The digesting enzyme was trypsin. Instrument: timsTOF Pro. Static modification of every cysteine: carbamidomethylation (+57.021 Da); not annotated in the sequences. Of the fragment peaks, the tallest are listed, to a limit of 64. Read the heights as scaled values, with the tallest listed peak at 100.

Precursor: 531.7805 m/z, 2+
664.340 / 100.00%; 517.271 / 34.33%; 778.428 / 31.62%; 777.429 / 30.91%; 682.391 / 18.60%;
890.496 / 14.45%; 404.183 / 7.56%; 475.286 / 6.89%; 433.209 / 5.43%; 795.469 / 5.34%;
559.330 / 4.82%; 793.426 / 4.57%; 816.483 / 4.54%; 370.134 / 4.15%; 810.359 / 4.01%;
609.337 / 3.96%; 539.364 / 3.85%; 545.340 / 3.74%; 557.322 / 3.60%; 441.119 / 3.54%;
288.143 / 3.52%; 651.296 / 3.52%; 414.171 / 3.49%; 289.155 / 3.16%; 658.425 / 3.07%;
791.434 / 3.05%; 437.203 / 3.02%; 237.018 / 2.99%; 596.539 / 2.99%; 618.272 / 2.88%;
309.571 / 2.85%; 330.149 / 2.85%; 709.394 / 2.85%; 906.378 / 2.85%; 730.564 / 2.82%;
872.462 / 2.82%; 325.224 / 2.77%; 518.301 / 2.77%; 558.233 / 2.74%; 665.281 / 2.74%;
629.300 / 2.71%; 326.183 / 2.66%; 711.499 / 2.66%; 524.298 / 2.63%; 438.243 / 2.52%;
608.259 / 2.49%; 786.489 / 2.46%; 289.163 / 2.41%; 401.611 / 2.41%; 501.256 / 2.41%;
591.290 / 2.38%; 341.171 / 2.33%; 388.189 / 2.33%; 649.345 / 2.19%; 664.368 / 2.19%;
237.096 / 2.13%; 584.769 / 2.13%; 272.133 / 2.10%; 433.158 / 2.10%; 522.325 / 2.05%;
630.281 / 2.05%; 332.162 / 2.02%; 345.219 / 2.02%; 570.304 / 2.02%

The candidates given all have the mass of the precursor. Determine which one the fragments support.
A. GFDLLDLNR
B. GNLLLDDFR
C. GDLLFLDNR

GDLLFLDNR, listed as C. The number of matched b and y ions is 3 for A, 0 for B and 6 for C.

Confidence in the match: 99%
Fragment matches:
272.133	y2-NH3
289.163	y2
404.183	y3
517.271	y4
664.340	y5
777.429	y6
890.496	y7